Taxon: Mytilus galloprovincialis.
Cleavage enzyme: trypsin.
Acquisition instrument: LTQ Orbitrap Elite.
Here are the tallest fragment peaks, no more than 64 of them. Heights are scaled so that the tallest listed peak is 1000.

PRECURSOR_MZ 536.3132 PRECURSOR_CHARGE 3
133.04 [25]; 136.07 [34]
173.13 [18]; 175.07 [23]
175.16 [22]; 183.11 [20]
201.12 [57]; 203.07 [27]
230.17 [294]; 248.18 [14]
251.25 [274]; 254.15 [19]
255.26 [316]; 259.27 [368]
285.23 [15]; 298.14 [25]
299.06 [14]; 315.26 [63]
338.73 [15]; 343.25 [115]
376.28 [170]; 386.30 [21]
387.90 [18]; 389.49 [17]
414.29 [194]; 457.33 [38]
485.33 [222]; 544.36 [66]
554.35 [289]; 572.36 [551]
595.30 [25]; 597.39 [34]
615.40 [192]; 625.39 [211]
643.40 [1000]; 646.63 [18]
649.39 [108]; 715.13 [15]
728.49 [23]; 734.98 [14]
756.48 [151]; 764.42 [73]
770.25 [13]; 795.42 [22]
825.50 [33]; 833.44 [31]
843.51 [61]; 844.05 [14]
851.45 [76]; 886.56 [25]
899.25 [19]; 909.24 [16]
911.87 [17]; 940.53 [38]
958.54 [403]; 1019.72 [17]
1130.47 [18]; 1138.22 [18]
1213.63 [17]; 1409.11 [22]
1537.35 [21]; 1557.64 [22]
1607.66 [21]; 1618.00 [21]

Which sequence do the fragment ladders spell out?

Precursor (3+) at m/z 536.3132: neutral mass 1605.918 Da.

y series from the C-terminal end, starting value H2O + H+ (19.018):
y1 376.28: +357.26 = K(+229.16)
y3 649.39: +273.11 = a gap, perhaps C(+57.02) + L/I, or S + W
y4 764.42: +115.03 = D
y5 851.45: +87.03 = S
Whole peptide (MH+) minus the last y ion: 755.48 = a gap, not read here

b series, N-terminal residue first, counted from a proton (1.007):
b1 343.25: +342.24 = L/I with the terminal +229.16
b2 414.29: +71.04 = A
b3 485.33: +71.04 = A
b4 572.36: +87.03 = S
b5 643.40: +71.04 = A
b6 756.48: +113.08 = L/I
b7 843.51: +87.03 = S
b8 958.54: +115.03 = D
How far from the last b ion to MH+ minus water? 630.37 = a gap, not read here

These steps get as far as (tmt)-LAASALSD<273.11>K(tmt), leaving the gaps open. Leu and Ile weigh the same, so both are written L.

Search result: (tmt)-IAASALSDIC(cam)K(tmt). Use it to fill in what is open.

273.11: IC(cam), 273.115 by calculation
The whole peptide comes to 1605.917 Da, against 1605.918 measured.

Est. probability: 99%
Labelled peaks: 133.04 is immonium C(cam); 173.13 is internal LS-CO; 175.07 is internal SD-CO; 183.11 is internal LS-H2O; 201.12 is internal LS; 203.07 is internal SD; 230.17 is intact tag; 315.26 is a1; 343.25 is b1; 376.28 is y1; 386.30 is a2; 414.29 is b2; 457.33 is a3; 485.33 is b3; 544.36 is a4; 554.35 is b4-H2O; 572.36 is b4; 615.40 is a5; 625.39 is b5-H2O; 643.40 is b5; 649.39 is y3; 728.49 is a6; 756.48 is b6; 764.42 is y4; 825.50 is b7-H2O; 833.44 is y5-H2O; 843.51 is b7; 851.45 is y5; 940.53 is b8-H2O; 958.54 is b8; 1213.63 is b10-H2O